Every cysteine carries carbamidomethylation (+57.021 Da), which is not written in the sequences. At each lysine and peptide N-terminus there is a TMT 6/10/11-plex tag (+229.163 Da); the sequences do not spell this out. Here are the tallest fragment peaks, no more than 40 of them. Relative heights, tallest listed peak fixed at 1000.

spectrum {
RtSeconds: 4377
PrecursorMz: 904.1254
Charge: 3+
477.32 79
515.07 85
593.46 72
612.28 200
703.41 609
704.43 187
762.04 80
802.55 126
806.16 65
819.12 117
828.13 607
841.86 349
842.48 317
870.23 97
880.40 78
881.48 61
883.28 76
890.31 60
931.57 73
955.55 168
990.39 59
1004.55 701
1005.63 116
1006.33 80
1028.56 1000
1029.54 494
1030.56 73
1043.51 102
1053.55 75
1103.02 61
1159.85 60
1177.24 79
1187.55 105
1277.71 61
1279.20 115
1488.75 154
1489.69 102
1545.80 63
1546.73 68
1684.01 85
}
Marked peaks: 477.32 (y(2) +TK) | 703.41 (y(4) +PE) | 802.55 (y(5) +V) | 931.57 (y(6) +E) | 1028.56 (y(7) +P) | 515.07 (y(7)^2+) | 612.28 (y(9)^2+ +GH) | 806.16 (y(13)^2+) | 1103.02 (y(19)^2+) | 1159.85 (y(20)^2+ +L) | 593.46 (b(3) +YLS) | 880.40 (b(6) +ASE) | 1043.51 (b(7) +Y) | 1187.55 (b(9) +GS) | 1488.75 (b(12) +SVD) | 1545.80 (b(13) +G) | 841.86 (b(14)^2+ +H) | 890.31 (b(15)^2+ +P) | 1004.55 (b(17)^2+ +EV) | 704.43 (y(4) isotope) | 1029.54 (y(7) isotope) | 1489.69 (b(12) isotope) | 1546.73 (b(13) isotope)
Candidate sequences:
* YLSASEYGSSVDGHPEVPETK	confident, 99%
Modified residues: only the fixed ones
Monoisotopic mass: 2709.3539 Da
Precursor error: +0.2 ppm
Explained intensity: 68%
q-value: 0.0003
Protein match: Actin filament-associated protein 1-like 2 (AFAP1L2, Q8N4X5)
Residues: 301-321
Order not shown by the fragments: A4-E6, S10-D12, P18-E19, T20-K21

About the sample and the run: The sample originates from Homo sapiens. Recorded for this sample: fraction: 18. Digest: trypsin. Instrument: Orbitrap Fusion Lumos; fragmentation: CID. MS2 resolution: low (0.5 m/z tolerance).